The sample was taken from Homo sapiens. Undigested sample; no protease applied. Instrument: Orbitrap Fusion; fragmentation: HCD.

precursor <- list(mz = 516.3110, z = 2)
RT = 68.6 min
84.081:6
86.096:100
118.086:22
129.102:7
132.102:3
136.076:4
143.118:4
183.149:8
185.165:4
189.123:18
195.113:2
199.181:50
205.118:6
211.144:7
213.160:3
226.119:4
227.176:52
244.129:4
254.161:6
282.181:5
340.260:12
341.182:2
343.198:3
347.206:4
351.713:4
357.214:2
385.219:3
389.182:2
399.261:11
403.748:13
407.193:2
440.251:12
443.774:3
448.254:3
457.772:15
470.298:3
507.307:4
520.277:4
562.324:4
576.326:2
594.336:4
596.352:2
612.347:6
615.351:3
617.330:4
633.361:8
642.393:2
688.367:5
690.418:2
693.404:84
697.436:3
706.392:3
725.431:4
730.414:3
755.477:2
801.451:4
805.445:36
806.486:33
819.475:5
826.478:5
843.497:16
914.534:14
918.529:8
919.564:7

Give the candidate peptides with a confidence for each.
#1 ILDKYPLAV, 0.99

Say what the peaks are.
- 118.09: y1
- 189.12: y2
- 399.26: y4
- 562.32: y5
- 690.42: y6
- 805.45: y7
- 918.53: y8
- 227.18: b2
- 470.30: b4
- 633.36: b5
- 730.41: b6
- 843.50: b7
- 914.53: b8
- 457.77: b8^2
- 615.35: b5-H2O
- 826.48: b7-NH3
- 199.18: a2
- 507.31: precursor-H2O^2
- 183.15: int PL-CO
- 211.14: int PL
- 244.13: int DK
- 282.18: int PLA
- 357.21: int LDK
- 407.19: int DKY
- 520.28: int LDKY
- 84.08: imm. K-NH3
- 86.10: imm. L/I
- 136.08: imm. Y

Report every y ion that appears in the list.
y1, y2, y4, y5, y6, y7 and y8.